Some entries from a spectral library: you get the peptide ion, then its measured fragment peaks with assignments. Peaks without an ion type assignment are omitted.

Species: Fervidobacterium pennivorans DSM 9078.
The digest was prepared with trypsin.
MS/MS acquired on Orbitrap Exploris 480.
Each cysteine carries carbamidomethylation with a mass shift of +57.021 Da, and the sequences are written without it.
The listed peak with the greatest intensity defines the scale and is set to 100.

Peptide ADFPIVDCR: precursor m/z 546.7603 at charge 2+
120.08 / 100 = imm F
159.08 / 5 = a(2)
175.12 / 6 = y(1)
183.15 / 26 = PI-CO internal
185.16 / 3 = IV-CO internal
187.07 / 10 = b(2)
211.14 / 13 = PI internal
213.16 / 3 = IV internal
217.13 / 3 = FP-CO internal
245.13 / 4 = FP internal
310.21 / 2 = PIV internal
316.13 / 1 = b(3)-H2O
318.12 / 3 = y(2)-NH3
334.14 / 3 = b(3)
335.15 / 45 = y(2)
380.19 / 28 = y(6)++
425.24 / 4 = PIVD internal
431.19 / 2 = b(4)
433.15 / 1 = y(3)-NH3
450.18 / 8 = y(3)
453.73 / 3 = y(7)++
532.22 / 1 = y(4)-NH3
549.24 / 34 = y(4)
662.33 / 30 = y(5)
742.36 / 2 = y(6)-NH3
759.38 / 65 = y(6)
906.45 / 4 = y(7)
Est. probability: 99%